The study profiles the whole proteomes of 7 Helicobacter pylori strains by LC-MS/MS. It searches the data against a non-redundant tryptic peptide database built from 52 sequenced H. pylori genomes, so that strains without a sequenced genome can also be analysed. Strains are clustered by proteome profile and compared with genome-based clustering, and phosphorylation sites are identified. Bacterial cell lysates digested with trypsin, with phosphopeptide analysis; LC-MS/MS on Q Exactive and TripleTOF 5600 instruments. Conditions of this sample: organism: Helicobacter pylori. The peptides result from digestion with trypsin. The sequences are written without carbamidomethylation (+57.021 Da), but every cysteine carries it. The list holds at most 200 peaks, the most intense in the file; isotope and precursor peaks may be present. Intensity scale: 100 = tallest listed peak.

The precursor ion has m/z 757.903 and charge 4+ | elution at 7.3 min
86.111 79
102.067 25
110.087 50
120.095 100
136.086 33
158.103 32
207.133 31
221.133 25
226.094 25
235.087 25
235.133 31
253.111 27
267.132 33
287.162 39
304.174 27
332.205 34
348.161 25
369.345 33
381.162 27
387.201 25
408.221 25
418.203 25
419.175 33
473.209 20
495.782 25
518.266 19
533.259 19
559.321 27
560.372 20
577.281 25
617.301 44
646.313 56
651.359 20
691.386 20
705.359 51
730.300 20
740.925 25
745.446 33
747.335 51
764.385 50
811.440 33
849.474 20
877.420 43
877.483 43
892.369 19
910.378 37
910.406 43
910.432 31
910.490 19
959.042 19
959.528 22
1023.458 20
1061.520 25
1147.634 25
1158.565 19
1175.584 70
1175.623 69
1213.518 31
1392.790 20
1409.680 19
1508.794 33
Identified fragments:
mz,ion
418.20,y3
646.31,y5
747.34,y6
910.41,y7
1023.46,y8
617.30,b5
764.39,b6
877.48,b7
495.78,b8(2+)
1175.62,b10
1409.68,b12
705.36,b12(2+)
1508.79,b13
811.44,b14(2+)
730.30,y6-NH3
892.37,y7-H2O
1158.57,b10-NH3
959.04,b17-H2O(2+)
959.53,b17-NH3(2+)
1147.63,a10
Peptide call: RMLSEFLLANPHVLLISAIYTNNNER
Confidence in the match: confident, 99%
PTMs: none
Elemental formula: C135H218N38O39S
Calculated monoisotopic mass: 3027.5964 Da
Cleavages seen: 13 of 25
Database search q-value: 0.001
Neutral mass: 3027.583 Da
Residues whose order the peaks leave open: R1-E5, A9-N10, P11-H12, L15-A18, N24-R26